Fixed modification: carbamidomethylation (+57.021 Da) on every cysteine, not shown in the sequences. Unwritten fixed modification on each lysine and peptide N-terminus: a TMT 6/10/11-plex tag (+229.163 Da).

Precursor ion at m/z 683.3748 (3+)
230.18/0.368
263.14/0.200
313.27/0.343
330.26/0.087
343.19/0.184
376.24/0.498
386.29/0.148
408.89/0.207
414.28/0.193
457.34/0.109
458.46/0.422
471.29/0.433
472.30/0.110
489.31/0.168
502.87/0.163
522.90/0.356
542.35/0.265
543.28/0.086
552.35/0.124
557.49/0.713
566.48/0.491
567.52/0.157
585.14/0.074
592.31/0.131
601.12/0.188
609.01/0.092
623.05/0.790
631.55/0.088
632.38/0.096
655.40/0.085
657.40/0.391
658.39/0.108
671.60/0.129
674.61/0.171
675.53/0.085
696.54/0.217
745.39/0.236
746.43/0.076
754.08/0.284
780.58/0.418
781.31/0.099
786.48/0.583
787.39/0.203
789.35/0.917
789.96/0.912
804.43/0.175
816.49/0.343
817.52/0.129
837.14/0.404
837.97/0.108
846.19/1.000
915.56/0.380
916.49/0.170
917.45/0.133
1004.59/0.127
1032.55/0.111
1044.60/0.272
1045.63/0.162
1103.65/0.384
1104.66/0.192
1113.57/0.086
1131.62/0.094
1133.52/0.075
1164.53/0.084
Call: no confident match

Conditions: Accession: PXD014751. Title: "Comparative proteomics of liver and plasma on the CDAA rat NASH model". Sampled organism(s): Rattus norvegicus. The proteins had been digested by trypsin. Instrument: Orbitrap Fusion Lumos, CID. MS2 resolution: low (0.5 m/z tolerance).